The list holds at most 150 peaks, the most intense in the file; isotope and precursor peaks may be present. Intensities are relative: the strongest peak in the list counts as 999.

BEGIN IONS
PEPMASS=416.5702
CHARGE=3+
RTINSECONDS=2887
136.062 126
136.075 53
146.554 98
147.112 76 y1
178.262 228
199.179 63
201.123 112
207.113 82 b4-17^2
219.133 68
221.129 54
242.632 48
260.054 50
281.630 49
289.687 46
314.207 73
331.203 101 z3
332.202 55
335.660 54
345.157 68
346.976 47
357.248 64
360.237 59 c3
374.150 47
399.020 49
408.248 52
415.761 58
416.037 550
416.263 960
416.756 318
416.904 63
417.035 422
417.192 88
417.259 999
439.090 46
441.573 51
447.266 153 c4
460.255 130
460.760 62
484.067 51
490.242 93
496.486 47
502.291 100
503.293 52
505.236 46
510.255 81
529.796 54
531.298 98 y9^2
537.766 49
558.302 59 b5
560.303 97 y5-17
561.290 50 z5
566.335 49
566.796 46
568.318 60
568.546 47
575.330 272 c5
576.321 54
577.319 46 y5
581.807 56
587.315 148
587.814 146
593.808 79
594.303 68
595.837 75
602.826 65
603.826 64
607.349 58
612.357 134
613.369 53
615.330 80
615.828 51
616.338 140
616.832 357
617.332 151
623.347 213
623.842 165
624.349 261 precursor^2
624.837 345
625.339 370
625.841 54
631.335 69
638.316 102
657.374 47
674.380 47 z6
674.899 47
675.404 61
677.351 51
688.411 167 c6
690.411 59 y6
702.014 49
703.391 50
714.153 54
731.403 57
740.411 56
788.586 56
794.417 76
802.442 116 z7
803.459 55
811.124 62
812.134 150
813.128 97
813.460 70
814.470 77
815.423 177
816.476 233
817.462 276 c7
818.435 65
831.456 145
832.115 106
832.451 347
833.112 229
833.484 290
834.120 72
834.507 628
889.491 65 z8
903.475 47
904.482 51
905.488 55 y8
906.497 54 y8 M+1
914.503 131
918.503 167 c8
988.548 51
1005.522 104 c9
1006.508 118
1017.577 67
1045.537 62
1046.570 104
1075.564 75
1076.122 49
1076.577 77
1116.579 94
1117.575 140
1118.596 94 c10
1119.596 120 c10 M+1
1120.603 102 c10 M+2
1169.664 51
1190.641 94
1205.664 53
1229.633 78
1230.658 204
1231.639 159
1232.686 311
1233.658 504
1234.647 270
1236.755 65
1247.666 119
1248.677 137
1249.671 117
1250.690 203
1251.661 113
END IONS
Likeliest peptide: SVRSQLETSLK (0.99)
Modifications: none | Chemical formula: C52H94N16O19 | Share of listed intensity explained: 15% | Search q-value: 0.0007

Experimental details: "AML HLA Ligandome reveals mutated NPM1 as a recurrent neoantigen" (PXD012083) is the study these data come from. Sample: Homo sapiens. Sample details: clinical group: acute myeloid leukemia; extract: HLA-bound peptides (immunoprecipitation). Was there a digestion step? No, the peptides were measured without protease treatment. Fragmented using EThcD.